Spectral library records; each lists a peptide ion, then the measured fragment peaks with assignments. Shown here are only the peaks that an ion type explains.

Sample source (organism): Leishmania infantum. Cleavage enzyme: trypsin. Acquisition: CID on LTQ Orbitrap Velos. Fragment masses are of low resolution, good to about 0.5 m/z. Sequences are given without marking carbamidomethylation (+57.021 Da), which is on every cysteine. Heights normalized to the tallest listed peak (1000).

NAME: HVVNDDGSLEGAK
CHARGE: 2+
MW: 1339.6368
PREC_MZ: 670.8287
m/z abundance ion
209.10 53 a2
237.17 345 b2
318.15 78 b3-H2O
565.29 86 b5
661.52 579 y7
680.31 81 b6
776.43 70 y8
891.51 60 y9
1005.50 273 y10
1006.59 127 y10 isotope
1066.48 68 b10
1087.63 70 y11-NH3
1104.58 1000 y11
1105.56 578 y11 isotope
1203.68 96 y12
1204.71 62 y12 isotope
END
Reliability: very strong

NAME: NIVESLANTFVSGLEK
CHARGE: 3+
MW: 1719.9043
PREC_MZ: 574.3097
m/z abundance ion
200.19 122 a2
228.17 95 b2
299.20 207 a3
327.29 51 b3
446.29 60 y4
471.92 165 b9^2+
536.40 279 b10-H2O^2+
545.38 143 b10^2+
632.38 223 y6
689.05 186 y13-H2O^2+
738.62 1000 y14-H2O^2+
747.64 287 y14^2+
788.00 41 b15^2+
942.63 47 b9
END
Reliability: very strong

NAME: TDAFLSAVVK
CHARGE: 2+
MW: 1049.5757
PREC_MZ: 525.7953
m/z abundance ion
217.04 274 b2
288.16 241 b3
407.27 106 a4
416.31 109 y4
417.28 166 b4-H2O
435.22 246 b4
503.32 476 y5
516.97 1000 prec-H2O^2+
548.23 201 b5
616.39 668 y6
617.39 352 y6 isotope
635.31 406 b6
763.52 402 y7
805.58 109 b8
834.56 592 y8
835.63 340 y8 isotope
904.57 112 b9
END
Reliability: very strong

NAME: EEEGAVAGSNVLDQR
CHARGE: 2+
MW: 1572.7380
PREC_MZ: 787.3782
m/z abundance ion
303.23 182 y2
418.27 164 y3
427.18 97 b4-H2O
480.25 51 y9^2+
498.20 298 b5-H2O
516.16 69 b5
531.25 203 y4
597.25 208 b6-H2O
598.23 89 b6-H2O isotope
615.31 179 b6
616.47 63 b6 isotope
630.45 89 y5
658.55 197 y13^2+
668.33 177 b7-H2O
669.48 60 b7-H2O isotope
686.38 193 b7
687.40 66 b7 isotope
725.36 49 b8-H2O
743.41 84 b8
744.45 198 y6
745.51 71 y6 isotope
831.49 199 y7
832.54 75 y7 isotope
870.45 61 y8-H2O
888.54 907 y8
889.57 400 y8 isotope
944.62 55 b10
959.56 1000 y9
960.56 511 y9 isotope
1025.55 116 b11-H2O
1026.56 92 b11-H2O isotope
1043.65 112 b11
1044.64 61 b11 isotope
1058.63 339 y10
1059.65 184 y10 isotope
1138.64 70 b12-H2O
1156.60 185 b12
1157.62 118 b12 isotope
1186.69 82 y12
1271.59 150 b13
1272.62 58 b13 isotope
END
Reliability: very strong